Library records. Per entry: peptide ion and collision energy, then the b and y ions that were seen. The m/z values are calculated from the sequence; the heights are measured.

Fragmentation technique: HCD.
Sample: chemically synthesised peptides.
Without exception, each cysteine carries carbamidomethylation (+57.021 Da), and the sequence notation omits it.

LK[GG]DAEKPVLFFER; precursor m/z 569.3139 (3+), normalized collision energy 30
* 175.119;16 = y1
* 226.119;2 = y3^2+
* 299.653;2 = y4^2+
* 304.162;5 = y2
* 356.229;15 = b2
* 400.219;1 = b6^2+
* 448.745;13 = b7^2+
* 451.230;26 = y3
* 454.255;53 = y7^2+
* 471.256;13 = b3
* 498.280;12 = b8^2+
* 518.303;14 = y8^2+
* 542.293;9 = b4
* 554.822;5 = b9^2+
* 582.824;2 = y9^2+
* 598.298;78 = y4
* 618.343;10 = y10^2+
* 628.356;2 = b10^2+
* 671.336;32 = b5
* 675.856;71 = y11^2+
* 711.382;100 = y5
* 796.925;45 = y12^2+
* 799.431;12 = b6
* 810.451;31 = y6
* 896.484;1 = b7
* 907.504;95 = y7
* 995.552;4 = b8
* 1035.599;4 = y8
* 1108.636;1 = b9
* 1164.641;1 = y9
* 1235.678;1 = y10

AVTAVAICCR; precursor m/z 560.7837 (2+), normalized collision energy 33
* 171.113;24 = b2
* 175.119;26 = y1
* 272.160;21 = b3
* 335.150;6 = y2
* 343.198;18 = b4
* 495.180;21 = y3
* 608.264;36 = y4
* 679.301;100 = y5
* 778.370;53 = y6
* 849.407;30 = y7
* 950.455;43 = y8

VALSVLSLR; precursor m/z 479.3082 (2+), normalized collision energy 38
* 171.113;49 = b2
* 175.119;24 = y1
* 284.197;6 = b3
* 288.203;5 = y2
* 371.229;6 = b4
* 375.235;16 = y3
* 488.319;71 = y4
* 587.388;44 = y5
* 674.420;100 = y6
* 787.504;61 = y7
* 858.541;33 = y8

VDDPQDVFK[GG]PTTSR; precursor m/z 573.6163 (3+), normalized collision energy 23
* 215.103;25 = b2
* 262.151;1 = y2
* 281.153;19 = y5^2+
* 330.130;19 = b3
* 363.199;2 = y3
* 402.222;18 = y6^2+
* 464.246;14 = y4
* 475.756;16 = y7^2+
* 525.291;6 = y8^2+
* 555.241;7 = b5
* 561.299;100 = y5
* 579.775;14 = b9^2+
* 582.804;3 = y9^2+
* 646.833;3 = y10^2+
* 670.268;10 = b6
* 695.360;57 = y11^2+
* 752.873;45 = y12^2+
* 769.336;13 = b7
* 803.437;6 = y6
* 810.387;29 = y13^2+
* 916.405;7 = b8
* 950.505;7 = y7
* 1049.574;2 = y8
* 1158.543;3 = b9
* 1164.601;2 = y9

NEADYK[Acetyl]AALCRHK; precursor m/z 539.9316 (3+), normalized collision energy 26
* 147.113;2 = y1
* 244.093;22 = b2
* 315.130;5 = b3
* 392.716;1 = y6^2+
* 428.235;8 = y7^2+
* 513.287;10 = y8^2+
* 594.819;22 = y9^2+
* 600.303;2 = y4
* 652.332;38 = y10^2+
* 687.851;100 = y11^2+
* 713.388;2 = y5
* 752.372;11 = y12^2+
* 784.425;2 = y6
* 855.462;5 = y7

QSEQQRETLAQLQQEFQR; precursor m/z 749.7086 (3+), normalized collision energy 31
* 175.119;27 = y1
* 216.098;10 = b2
* 303.178;15 = y2
* 345.140;8 = b3
* 354.177;2 = y5^2+
* 418.206;4 = y6^2+
* 443.704;2 = b7^2+
* 450.246;31 = y3
* 473.199;2 = b4
* 474.749;3 = y7^2+
* 494.228;16 = b8^2+
* 538.778;2 = y8^2+
* 550.770;8 = b9^2+
* 579.289;40 = y4
* 586.289;15 = b10^2+
* 650.318;6 = b11^2+
* 706.860;4 = b12^2+
* 707.347;80 = y5
* 757.359;3 = b6
* 823.934;5 = y13^2+
* 835.406;100 = y6
* 886.401;3 = b7
* 887.963;8 = y14^2+
* 948.490;73 = y7
* 951.993;10 = y15^2+
* 987.449;9 = b8
* 1016.514;22 = y16^2+
* 1060.030;18 = y17^2+
* 1076.548;31 = y8
* 1100.533;10 = b9
* 1147.585;24 = y9
* 1171.570;22 = b10
* 1260.670;5 = y10
* 1299.629;12 = b11
* 1412.713;2 = b12
* 1540.771;2 = b13

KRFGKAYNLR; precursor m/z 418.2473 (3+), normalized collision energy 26
* 175.119;26 = y1
* 283.158;5 = y4^2+
* 288.203;15 = y2
* 309.198;56 = b5^2+
* 318.677;7 = y5^2+
* 344.716;46 = b6^2+
* 382.724;8 = y6^2+
* 402.246;65 = y3
* 426.248;16 = b7^2+
* 483.269;10 = b8^2+
* 484.769;11 = y8^2+
* 489.293;22 = b4
* 539.811;12 = b9^2+
* 562.820;11 = y9^2+
* 565.309;100 = y4
* 617.388;33 = b5
* 636.346;90 = y5
* 688.425;10 = b6

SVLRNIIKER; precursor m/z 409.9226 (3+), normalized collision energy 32
* 175.119;18 = y1
* 187.108;8 = b2
* 273.174;2 = y4^2+
* 285.672;2 = b5^2+
* 304.162;9 = y2
* 432.257;51 = y3
* 464.788;8 = y7^2+
* 521.330;100 = y8^2+
* 545.341;20 = y4
* 570.336;27 = b5
* 570.864;14 = y9^2+
* 658.425;2 = y5
* 683.420;15 = b6
* 772.468;4 = y6
* 796.504;2 = b7

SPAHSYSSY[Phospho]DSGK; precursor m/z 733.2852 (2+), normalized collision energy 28
* 147.113;21 = y1
* 185.092;10 = b2
* 204.134;9 = y2
* 256.129;10 = b3
* 291.166;61 = y3
* 393.188;45 = b4
* 480.220;25 = b5
* 605.724;100 = y10^2+
* 641.243;42 = y11^2+
* 689.769;29 = y12^2+
* 823.287;31 = y7
* 986.350;35 = y8
* 1073.382;97 = y9
* 1175.404;14 = b10
* 1210.441;28 = y10
* 1281.478;13 = y11
* 1319.458;10 = b12